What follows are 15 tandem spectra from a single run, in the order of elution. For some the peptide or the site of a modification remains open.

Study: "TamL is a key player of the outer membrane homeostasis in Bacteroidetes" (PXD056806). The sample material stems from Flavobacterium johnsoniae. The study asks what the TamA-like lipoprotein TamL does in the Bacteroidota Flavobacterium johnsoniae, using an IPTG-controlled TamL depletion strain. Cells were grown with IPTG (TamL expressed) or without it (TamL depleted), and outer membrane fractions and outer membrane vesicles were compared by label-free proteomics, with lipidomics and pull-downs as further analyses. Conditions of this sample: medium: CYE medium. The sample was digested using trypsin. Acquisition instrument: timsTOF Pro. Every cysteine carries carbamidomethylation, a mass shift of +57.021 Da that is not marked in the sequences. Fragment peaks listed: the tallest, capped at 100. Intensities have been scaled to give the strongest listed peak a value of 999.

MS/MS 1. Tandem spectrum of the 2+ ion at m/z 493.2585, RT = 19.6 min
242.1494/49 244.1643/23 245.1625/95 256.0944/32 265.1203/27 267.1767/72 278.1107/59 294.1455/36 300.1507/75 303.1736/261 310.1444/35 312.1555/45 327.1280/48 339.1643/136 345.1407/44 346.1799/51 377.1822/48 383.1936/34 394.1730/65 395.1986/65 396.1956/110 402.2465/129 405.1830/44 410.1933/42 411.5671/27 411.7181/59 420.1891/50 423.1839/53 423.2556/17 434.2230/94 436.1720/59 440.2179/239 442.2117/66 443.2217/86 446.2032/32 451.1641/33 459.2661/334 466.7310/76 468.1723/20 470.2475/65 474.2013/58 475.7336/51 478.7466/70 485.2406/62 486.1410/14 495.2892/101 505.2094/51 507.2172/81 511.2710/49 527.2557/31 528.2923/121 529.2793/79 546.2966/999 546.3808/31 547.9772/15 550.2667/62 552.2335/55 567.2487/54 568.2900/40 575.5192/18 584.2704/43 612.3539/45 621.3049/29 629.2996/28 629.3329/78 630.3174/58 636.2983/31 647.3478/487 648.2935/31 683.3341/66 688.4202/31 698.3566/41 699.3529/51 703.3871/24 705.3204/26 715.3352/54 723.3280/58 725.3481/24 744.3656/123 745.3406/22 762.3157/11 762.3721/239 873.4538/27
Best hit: GALD(-18.01)TSGVAGR
Confidence: medium, 75%
Alternatives: other - very low, 25%
Fragment assignments: b3 = 242.1494, internal-LD(-18.01)T-H2O = 294.1455, y3 = 303.1736, internal-LD(-18.01)T = 312.1555, b4 = 339.1643, internal-ALD(-18.01)T = 383.1936, y4 = 402.2465, b5 = 440.2179, y5 = 459.2661, b6 = 527.2557, y6-H2O = 528.2923, y6-NH3 = 529.2793, y6 = 546.2966, b7 = 584.2704, y7-H2O = 629.3329, y7-NH3 = 630.3174, y7 = 647.3478, b8 = 683.3341, y8 = 744.3656

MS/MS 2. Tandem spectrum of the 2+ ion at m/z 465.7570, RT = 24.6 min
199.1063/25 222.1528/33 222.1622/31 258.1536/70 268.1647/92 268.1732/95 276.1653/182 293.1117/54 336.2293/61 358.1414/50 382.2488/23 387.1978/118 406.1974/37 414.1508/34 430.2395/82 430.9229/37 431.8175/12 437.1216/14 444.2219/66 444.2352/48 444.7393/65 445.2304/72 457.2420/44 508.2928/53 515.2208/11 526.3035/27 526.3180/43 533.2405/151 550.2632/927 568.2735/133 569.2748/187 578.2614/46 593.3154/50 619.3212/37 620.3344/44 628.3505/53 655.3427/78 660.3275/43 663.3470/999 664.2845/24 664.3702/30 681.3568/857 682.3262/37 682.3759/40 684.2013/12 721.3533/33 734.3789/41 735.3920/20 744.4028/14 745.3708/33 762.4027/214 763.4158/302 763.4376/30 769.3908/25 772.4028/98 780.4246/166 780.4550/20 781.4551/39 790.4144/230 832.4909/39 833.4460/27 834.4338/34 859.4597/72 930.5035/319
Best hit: unknown

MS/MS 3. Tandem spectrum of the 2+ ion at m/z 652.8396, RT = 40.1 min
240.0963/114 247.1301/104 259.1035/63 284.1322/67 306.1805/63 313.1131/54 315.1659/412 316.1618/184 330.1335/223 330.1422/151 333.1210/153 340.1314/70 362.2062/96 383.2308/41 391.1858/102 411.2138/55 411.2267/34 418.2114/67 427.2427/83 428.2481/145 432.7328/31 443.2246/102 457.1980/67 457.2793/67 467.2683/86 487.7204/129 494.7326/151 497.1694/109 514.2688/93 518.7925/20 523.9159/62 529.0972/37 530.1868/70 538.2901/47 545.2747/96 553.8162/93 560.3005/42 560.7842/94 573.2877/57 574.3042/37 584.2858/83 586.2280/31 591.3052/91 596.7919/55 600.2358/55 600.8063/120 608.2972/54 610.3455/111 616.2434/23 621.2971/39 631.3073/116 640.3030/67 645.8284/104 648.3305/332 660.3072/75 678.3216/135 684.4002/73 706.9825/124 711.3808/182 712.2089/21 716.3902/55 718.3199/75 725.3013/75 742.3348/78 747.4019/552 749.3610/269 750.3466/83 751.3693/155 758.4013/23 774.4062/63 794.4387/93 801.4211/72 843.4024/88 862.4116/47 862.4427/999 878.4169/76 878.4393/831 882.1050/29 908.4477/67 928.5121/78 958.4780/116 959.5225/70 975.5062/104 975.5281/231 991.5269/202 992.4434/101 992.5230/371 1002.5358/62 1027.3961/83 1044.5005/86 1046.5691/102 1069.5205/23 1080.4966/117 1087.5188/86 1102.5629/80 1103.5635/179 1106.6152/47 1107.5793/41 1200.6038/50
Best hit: NSGAIIAGSSWNK
Confidence: fairly high, 90%
Alternatives: none close
Chemical formula: C56H89N17O19
Share of listed intensity explained: 20%
Bond coverage: 7 of 12
Protein: Quinol:cytochrome c oxidoreductase iron-sulfur protein (SAMN05444388_101280, A0A1M5G6W1)
Position in protein: 505-517
Termini: one end was not made by the enzyme
Order not fixed by the main ion series: N1-G3, S9-W11, N12-K13
Fragment assignments: b3 = 259.1035, b4-NH3 = 313.1131, b4 = 330.1422, b5 = 443.2246, b6-H2O = 538.2901, y5 = 621.2971, y6-H2O = 660.3072, y6 = 678.3216, y7 = 749.3610, y8 = 862.4427, y9 = 975.5281, b11 = 1044.5005, y10 = 1046.5691

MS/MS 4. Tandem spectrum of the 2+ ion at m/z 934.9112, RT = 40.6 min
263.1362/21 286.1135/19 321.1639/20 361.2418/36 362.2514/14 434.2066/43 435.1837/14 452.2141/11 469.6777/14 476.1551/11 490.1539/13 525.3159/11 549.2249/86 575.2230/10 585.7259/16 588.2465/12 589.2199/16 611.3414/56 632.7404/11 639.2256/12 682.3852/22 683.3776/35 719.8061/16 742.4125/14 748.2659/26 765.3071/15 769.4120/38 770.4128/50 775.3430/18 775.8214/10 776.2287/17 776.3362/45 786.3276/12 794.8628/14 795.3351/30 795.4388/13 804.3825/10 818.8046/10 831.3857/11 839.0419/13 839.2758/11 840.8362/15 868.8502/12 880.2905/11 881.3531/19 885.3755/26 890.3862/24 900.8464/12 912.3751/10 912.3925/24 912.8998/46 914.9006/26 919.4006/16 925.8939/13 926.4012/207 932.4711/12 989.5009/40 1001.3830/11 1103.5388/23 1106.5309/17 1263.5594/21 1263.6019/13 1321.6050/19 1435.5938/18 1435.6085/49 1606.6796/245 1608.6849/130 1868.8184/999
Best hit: VYGNN(+0.98)GCNGYSASYTLK
Confidence: fairly high, 95%
Alternatives: none close
Chemical formula: C80H117N21O29S
Share of listed intensity explained: 70%
Bond coverage: 13 of 16
Protein: Heat shock protein HslJ (SAMN05444388_103260, A0A1M5KY07)
Position in protein: 68-84
Order not fixed by the main ion series: S13-Y14, T15-K17
Fragment assignments: b2 = 263.1362, y3 = 361.2418, b4 = 434.2066, b5 = 549.2249, b6-H2O = 588.2465, b6-NH3 = 589.2199, y5 = 611.3414, y6 = 682.3852, b7-H2O = 748.2659, y7 = 769.4120, y14++ = 775.3430, y15-NH3++ = 795.3351, y16++ = 885.3755, p-H2O++ = 925.8939, p-NH3++ = 926.4012, y8 = 932.4711, y9 = 989.5009, y10 = 1103.5388, y11 = 1263.5594, y13 = 1435.6085, y15 = 1606.6796, p = 1868.8184

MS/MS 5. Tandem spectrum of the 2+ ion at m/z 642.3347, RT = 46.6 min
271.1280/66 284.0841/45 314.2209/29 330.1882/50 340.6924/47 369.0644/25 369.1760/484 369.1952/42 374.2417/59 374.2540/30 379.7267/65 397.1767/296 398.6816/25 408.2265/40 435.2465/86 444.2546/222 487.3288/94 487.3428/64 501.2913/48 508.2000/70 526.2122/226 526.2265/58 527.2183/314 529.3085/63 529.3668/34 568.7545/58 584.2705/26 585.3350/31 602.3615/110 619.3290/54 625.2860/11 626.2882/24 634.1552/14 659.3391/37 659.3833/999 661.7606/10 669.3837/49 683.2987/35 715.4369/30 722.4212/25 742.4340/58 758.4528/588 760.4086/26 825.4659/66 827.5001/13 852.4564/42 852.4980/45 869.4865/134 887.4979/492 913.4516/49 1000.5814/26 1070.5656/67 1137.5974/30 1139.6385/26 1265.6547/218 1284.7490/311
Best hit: EN(-17.03)GIEVGDIAKR
Confidence: medium, 75%
Alternatives: other - very low, 25%
Fragment assignments: b3 = 284.0841, a4 = 369.1760, y3 = 374.2540, y7++ = 379.7267, b4 = 397.1767, y8-H2O++ = 435.2465, y8++ = 444.2546, y4 = 487.3288, b5-H2O = 508.2000, b5 = 526.2122, y10++ = 529.3085, y5-NH3 = 585.3350, y5 = 602.3615, b6 = 625.2860, y6 = 659.3833, y7 = 758.4528, y8-H2O = 869.4865, y8 = 887.4979, y9 = 1000.5814, y11-NH3 = 1137.5974

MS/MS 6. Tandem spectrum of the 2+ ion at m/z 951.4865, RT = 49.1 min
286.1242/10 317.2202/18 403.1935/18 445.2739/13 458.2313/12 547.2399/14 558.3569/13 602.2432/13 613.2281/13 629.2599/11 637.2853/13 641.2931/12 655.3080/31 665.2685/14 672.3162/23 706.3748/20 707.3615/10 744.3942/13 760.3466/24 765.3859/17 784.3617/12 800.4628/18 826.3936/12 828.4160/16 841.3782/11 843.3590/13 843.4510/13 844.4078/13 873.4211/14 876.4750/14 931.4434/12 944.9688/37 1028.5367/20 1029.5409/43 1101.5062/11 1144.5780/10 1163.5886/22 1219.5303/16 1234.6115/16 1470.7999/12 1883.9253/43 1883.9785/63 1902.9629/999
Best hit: TDSQTNLINN(+0.98)NAGIQAVK
Confidence: low, 50%
Alternatives: TDSQTNLIN(+0.98)NNAGIQAVK - very low, 35%; TDSQTNLINNN(+0.98)AGIQAVK - very low, 5%
Protein: FAD:protein FMN transferase (SAMN05444388_1258, A0A1M5W805)
Position in protein: 52-69
Fragment assignments under the best match: y3 = 317.2202, y4 = 445.2739, y5 = 558.3569, b6-H2O = 629.2599, b7 = 760.3466, y8 = 800.4628, y16++ = 843.4510, b8 = 873.4211, y10 = 1029.5409, y14 = 1470.7999

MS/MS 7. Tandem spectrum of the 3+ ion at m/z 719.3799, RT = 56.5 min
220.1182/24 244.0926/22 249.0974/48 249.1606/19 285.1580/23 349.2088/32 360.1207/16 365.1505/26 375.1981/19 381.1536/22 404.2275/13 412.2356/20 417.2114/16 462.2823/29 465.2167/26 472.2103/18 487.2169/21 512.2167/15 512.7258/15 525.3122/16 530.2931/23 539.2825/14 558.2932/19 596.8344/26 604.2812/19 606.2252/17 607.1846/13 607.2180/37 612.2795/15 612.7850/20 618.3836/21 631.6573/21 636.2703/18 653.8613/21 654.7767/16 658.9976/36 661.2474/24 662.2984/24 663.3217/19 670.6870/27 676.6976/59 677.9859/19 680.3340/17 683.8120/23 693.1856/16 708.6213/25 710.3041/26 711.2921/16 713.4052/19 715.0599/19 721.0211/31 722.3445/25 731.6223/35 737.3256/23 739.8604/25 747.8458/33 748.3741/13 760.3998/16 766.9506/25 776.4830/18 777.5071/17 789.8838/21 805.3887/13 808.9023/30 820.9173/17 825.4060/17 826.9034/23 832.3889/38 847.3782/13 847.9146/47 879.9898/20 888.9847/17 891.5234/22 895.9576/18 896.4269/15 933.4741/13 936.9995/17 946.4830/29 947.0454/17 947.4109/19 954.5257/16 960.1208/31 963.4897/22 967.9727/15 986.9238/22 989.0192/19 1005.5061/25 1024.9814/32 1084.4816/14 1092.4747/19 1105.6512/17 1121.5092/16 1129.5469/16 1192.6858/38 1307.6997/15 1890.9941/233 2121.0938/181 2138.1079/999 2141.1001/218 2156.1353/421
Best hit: QHN(+0.98)QDLINSSKDLTVLTTK
Confidence: medium, 65%
Alternatives: QHNQ(+0.98)DLINSSKDLTVLTTK - very low, 25%; Q(+0.98)HNQDLINSSKDLTVLTTK - very low, 10%
Fragment assignments under the best match: b2-NH3 = 249.0974, y3 = 349.2088, b3 = 381.1536, y11++ = 596.8344, b5-H2O = 606.2252, b5-NH3 = 607.2180, y12++ = 653.8613, y18+++ = 676.6976, b6 = 737.3256, y14++ = 766.9506, b14-NH3++ = 789.8838, b7-H2O = 832.3889, b15++ = 847.9146, y16-NH3++ = 879.9898, b16-NH3++ = 895.9576, y17-H2O++ = 936.9995, b17-NH3++ = 946.4830, b8-NH3 = 947.4109, b18++ = 1005.5061, y10 = 1105.6512, y11 = 1192.6858, y17 = 1890.9941, p = 2156.1353

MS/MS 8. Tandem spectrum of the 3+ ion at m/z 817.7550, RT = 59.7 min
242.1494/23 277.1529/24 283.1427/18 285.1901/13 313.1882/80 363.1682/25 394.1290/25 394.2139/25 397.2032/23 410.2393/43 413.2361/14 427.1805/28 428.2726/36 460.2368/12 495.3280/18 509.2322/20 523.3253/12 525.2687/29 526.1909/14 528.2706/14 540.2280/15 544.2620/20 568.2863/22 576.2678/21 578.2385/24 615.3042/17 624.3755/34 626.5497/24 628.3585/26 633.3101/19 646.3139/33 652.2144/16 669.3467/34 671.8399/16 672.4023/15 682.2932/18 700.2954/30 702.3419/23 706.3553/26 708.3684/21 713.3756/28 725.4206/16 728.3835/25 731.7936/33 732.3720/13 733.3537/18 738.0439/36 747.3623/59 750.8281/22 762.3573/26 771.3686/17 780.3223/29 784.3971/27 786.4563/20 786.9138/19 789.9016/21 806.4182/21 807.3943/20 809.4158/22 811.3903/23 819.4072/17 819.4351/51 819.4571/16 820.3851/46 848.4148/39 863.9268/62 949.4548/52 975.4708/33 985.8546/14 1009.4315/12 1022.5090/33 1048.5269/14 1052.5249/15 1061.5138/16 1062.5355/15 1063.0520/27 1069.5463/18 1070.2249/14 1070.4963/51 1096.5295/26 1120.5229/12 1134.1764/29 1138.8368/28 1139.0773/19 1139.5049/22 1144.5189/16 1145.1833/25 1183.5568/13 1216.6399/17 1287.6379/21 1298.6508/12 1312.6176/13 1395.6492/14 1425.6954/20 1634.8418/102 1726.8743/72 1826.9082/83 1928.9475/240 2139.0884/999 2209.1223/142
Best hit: AGIAPLTTDGVNASAGGVQIN(+0.98)DPRR
Confidence: very low, 30%
Alternatives: AGIAPLTTDGVNASAGGVQ(+0.98)INDPRR - very low, 30%; AGIAPLTTDGVN(+0.98)ASAGGVQINDPRR - very low, 25%; other - very low, 15%
Fragment assignments under the best match: b3 = 242.1494, b4 = 313.1882, b5 = 410.2393, y3 = 428.2726, a6 = 495.3280, b6 = 523.3253, internal-PLTTD = 528.2706, b7 = 624.3755, b8 = 725.4206, y16++ = 806.4182, y17++ = 863.9268, y21-NH3++ = 1061.5138, b24++ = 1139.0773, y17 = 1726.8743, y19 = 1928.9475, y21 = 2139.0884

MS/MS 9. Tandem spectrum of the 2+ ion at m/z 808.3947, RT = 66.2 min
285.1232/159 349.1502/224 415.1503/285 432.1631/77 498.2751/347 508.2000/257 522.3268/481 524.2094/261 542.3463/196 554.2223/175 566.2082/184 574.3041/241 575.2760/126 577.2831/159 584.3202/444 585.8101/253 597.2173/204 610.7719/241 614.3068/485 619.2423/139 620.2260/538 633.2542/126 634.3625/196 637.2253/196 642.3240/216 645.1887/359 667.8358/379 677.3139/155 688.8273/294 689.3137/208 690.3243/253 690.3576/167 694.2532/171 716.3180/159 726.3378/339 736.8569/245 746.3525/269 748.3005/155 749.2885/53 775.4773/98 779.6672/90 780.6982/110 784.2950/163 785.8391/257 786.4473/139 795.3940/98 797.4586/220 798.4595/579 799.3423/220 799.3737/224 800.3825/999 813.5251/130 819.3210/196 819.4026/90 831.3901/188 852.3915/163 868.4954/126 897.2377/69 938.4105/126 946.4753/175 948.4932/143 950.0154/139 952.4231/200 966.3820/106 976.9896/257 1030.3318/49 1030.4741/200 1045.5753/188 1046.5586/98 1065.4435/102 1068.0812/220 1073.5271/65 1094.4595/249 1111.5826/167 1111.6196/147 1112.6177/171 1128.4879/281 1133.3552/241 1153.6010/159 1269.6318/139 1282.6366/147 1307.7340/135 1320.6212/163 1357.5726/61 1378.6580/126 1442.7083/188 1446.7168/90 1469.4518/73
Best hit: FGENGN(+0.98)QAFQYVIK
Confidence: low, 45%
Alternatives: FGENGNQ(+0.98)AFQYVIK - very low, 30%; FGEN(+0.98)GNQAFQYVIK - very low, 20%
Protein: Multidrug transporter AcrB (BKM63_20015, A0A1J7BNS7)
Position in protein: 220-233
Fragment assignments under the best match: y4 = 522.3268, b6 = 620.2260, y13-NH3++ = 726.3378, b7 = 748.3005, y6 = 797.4586, p-H2O++ = 799.3737, b8 = 819.3210, y7 = 868.4954, b9 = 966.3820, b10 = 1094.4595, y9 = 1111.5826, y11 = 1282.6366

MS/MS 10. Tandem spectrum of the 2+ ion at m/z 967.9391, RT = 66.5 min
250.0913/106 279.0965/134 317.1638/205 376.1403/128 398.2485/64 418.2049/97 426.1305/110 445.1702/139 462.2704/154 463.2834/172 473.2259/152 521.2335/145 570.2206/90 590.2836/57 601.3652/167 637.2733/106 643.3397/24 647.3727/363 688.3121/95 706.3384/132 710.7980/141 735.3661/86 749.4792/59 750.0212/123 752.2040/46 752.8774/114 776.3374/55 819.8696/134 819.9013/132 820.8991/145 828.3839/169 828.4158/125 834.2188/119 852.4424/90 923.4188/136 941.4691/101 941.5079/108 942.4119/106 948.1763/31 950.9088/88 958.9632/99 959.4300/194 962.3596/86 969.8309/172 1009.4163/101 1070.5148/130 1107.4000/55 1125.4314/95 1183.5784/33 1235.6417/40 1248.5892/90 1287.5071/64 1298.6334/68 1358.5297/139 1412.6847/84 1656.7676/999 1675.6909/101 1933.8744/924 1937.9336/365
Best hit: YDPFNNNQ(+0.98)MYSVNSIK
Confidence: very low, 25%
Alternatives: YDPFNNNQMYSVNSIK isolated at M+1 - very low, 25%; YDPFNN(+0.98)NQMYSVNSIK - very low, 5%; other - low, 45%
Fragment assignments under the best match: b2 = 279.0965, b5 = 637.2733, y6 = 647.3727, y14-H2O++ = 819.8696, y8 = 941.4691, p-NH3++ = 959.4300, y9 = 1070.5148, b9-H2O = 1107.4000, b9 = 1125.4314, y14 = 1656.7676, b14 = 1675.6909

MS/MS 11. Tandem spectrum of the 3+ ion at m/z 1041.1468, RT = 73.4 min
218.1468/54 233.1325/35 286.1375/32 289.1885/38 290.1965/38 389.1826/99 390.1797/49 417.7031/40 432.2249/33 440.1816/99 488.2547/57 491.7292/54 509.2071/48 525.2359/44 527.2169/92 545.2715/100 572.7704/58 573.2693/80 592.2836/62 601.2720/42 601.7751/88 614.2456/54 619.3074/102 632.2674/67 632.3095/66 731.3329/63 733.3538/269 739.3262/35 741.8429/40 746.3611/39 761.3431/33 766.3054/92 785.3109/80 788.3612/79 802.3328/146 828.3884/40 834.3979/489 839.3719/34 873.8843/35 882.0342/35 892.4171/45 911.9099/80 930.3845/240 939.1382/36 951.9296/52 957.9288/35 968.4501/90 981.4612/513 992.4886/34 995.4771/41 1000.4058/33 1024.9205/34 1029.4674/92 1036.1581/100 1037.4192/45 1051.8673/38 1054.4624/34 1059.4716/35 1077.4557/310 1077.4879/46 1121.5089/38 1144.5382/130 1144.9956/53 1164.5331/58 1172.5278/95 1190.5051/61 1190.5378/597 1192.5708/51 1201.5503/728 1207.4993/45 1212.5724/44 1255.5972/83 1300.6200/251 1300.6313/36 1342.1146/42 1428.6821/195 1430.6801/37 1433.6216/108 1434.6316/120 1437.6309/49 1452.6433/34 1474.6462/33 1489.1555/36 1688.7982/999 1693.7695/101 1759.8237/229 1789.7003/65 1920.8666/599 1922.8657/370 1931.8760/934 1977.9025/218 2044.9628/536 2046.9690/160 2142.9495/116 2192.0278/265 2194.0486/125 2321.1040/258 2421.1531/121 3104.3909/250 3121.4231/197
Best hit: YFESSSTQFIN(+0.98)GAPYQVGYFTNDSQAAK
Confidence: fairly high, 95%
Alternatives: none close
Chemical formula: C141H197N33O48
Share of listed intensity explained: 70%
Bond coverage: 20 of 27
Protein: Iron complex outermembrane recepter protein (SAMN05444388_101451, A0A1M5GK54)
Position in protein: 622-649
Order not fixed by the main ion series: Y1-E3, N11-G12, P14-Y15, D23-Q25, A27-K28
Fragment assignments: y2 = 218.1468, y3 = 289.1885, internal-PYQ = 389.1826, y8++ = 417.7031, b3 = 440.1816, internal-PYQV = 488.2547, b4-H2O = 509.2071, b4 = 527.2169, internal-PYQVG = 545.2715, y10++ = 572.7704, y10++ isotope = 573.2693, y11-H2O++ = 592.2836, y11++ = 601.2720, b5 = 614.2456, y6 = 619.3074, y7 = 733.3538, b7 = 802.3328, y8 = 834.3979, b8 = 930.3845, y18-NH3++ = 957.9288, y9 = 981.4612, b9 = 1077.4557, y10 = 1144.5382, b10-H2O = 1172.5278, b10 = 1190.5378, y11 = 1201.5503, y12 = 1300.6200, y13 = 1428.6821, b13 = 1433.6216, b13 isotope = 1434.6316, y15 = 1688.7982, b15 = 1693.7695, y16 = 1759.8237, b17 = 1920.8666, y18 = 1931.8760, b18 = 1977.9025, y19 = 2044.9628, y20 = 2192.0278, y22 = 2421.1531, p = 3121.4231

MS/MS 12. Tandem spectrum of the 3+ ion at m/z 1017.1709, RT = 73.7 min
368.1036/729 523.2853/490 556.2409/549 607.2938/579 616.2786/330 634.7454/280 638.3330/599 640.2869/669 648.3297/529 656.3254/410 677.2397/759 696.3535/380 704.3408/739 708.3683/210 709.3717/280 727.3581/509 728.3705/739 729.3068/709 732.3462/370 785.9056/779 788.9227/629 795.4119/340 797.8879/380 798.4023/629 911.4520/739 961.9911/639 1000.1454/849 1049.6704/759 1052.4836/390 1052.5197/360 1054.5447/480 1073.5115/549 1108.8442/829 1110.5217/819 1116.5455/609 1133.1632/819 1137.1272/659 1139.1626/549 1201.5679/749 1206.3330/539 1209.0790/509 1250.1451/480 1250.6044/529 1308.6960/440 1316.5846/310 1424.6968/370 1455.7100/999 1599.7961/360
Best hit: GKNQGFN(+0.98)GTFIASTGLPETYGLSANVNYK
Confidence: very low, 30%
Alternatives: GKN(+0.98)QGFNGTFIASTGLPETYGLSANVNYK - very low, 15%; GKNQ(+0.98)GFNGTFIASTGLPETYGLSANVNYK - very low, 10%; other - low, 45%
Fragment assignments under the best match: y4 = 523.2853, b14-NH3++ = 704.3408, y6 = 708.3683, y13++ = 728.3705, b15-H2O++ = 732.3462, y7 = 795.4119, b16++ = 797.8879, b10 = 1052.4836, b14 = 1424.6968, y13 = 1455.7100

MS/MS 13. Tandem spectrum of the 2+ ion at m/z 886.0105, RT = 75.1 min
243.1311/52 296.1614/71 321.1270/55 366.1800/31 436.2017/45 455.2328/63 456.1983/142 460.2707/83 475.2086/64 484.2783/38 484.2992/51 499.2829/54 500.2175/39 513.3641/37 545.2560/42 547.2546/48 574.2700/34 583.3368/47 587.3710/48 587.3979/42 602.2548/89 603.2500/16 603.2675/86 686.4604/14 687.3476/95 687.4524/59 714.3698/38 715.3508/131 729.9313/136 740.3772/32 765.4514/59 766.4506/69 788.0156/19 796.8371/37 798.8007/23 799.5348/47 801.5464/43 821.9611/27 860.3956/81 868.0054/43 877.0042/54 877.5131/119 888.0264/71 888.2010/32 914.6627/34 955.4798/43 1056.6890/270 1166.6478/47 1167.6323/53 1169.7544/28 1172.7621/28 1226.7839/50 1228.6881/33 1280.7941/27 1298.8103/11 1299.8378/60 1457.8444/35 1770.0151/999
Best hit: Q(+0.98)LACAGIGSLLVGAALKK
Confidence: fairly high, 90%
Alternatives: none close
Chemical formula: C78H139N21O23S
Share of listed intensity explained: 30%
Bond coverage: 8 of 17
Protein: PrgI family protein (SAMN05444388_11241, A0A1M5TU18)
Position in protein: 28-45
Order not fixed by the main ion series: Q1-L2, C4-A5, G8-L10, G13-K18
Fragment assignments: b2 = 243.1311, b3-H2O = 296.1614, b4-H2O = 456.1983, y6 = 587.3979, b6 = 602.2548, y7 = 686.4604, a7 = 687.3476, b7 = 715.3508, y8 = 799.5348, p-H2O++ = 877.0042, p-NH3++ = 877.5131, y11 = 1056.6890, y12 = 1169.7544, y13 = 1226.7839, y14-NH3 = 1280.7941, y15 = 1457.8444

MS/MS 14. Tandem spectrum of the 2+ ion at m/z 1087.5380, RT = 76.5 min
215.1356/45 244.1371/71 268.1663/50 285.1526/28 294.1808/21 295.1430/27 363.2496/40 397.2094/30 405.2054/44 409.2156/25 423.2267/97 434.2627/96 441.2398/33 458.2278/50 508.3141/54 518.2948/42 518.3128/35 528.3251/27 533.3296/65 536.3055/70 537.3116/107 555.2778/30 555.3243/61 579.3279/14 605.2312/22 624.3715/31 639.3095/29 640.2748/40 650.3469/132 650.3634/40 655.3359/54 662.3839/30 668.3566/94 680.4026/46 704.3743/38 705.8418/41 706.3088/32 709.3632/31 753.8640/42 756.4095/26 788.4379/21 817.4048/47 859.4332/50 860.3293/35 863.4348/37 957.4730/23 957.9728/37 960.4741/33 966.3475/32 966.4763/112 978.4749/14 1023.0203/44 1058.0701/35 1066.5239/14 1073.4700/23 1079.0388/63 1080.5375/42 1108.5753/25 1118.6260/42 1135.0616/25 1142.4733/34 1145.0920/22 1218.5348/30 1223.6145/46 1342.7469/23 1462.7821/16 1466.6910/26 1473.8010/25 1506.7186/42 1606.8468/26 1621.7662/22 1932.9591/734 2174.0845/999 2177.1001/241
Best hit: EIPTINPDAN(+0.98)GNAWFVSSIK
Confidence: fairly high, 85%
Alternatives: other - very low, 15%
Chemical formula: C98H148N24O32
Share of listed intensity explained: 44%
Bond coverage: 9 of 19
Protein: Membrane protein YfhO (Fjoh_2424, A5FH64)
Position in protein: 640-659
Order not fixed by the main ion series: P3-T4, I5-N6, P7-A9, G11-W14, S17-K20
Fragment assignments: a2 = 215.1356, b4-H2O = 423.2267, y4 = 434.2627, b4 = 441.2398, y5 = 533.3296, b5-H2O = 536.3055, y12-NH3++ = 639.3095, b6-H2O = 650.3469, y6-H2O = 662.3839, b6 = 668.3566, y6 = 680.4026, y14++ = 753.8640, y18-H2O++ = 957.4730, y18-NH3++ = 957.9728, y18++ = 966.4763, y19++ = 1023.0203, b10 = 1066.5239, p-NH3++ = 1079.0388, y10 = 1108.5753, y11 = 1223.6145, y14 = 1506.7186, p = 2174.0845

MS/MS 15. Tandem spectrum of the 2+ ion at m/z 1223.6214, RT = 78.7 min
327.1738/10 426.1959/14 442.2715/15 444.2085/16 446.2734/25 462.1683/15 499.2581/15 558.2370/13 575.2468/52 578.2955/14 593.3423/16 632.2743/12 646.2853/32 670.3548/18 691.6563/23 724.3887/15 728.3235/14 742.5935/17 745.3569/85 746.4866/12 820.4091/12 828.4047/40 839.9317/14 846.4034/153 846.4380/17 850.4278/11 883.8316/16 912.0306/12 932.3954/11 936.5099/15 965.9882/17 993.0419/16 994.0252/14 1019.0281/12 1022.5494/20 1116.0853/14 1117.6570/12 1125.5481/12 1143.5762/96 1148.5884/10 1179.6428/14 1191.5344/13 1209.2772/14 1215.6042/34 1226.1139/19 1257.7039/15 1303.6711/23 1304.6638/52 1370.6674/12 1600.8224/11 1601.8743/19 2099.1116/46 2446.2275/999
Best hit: TDMGGIAVTPSIPEVQQEFASLR
Confidence: fairly high, 90%
Alternatives: none close
Chemical formula: C106H172N28O36S
Share of listed intensity explained: 74%
Bond coverage: 10 of 22
Protein: Ferritin (SAMN05444388_109126, A0A1M5S586)
Position in protein: 71-93
Termini: one end was not made by the enzyme
Order not fixed by the main ion series: T1-M3, P10-I12, P13-Q16, Q17-E18, A20-R23
Fragment assignments: y4 = 446.2734, b5 = 462.1683, b6 = 575.2468, y5 = 593.3423, b7 = 646.2853, b8 = 745.3569, b9-H2O = 828.4047, b9 = 846.4034, y7 = 850.4278, y17++ = 936.5099, y18++ = 993.0419, b12-H2O = 1125.5481, b12 = 1143.5762, y11 = 1303.6711, y14 = 1600.8224, y20 = 2099.1116, p = 2446.2275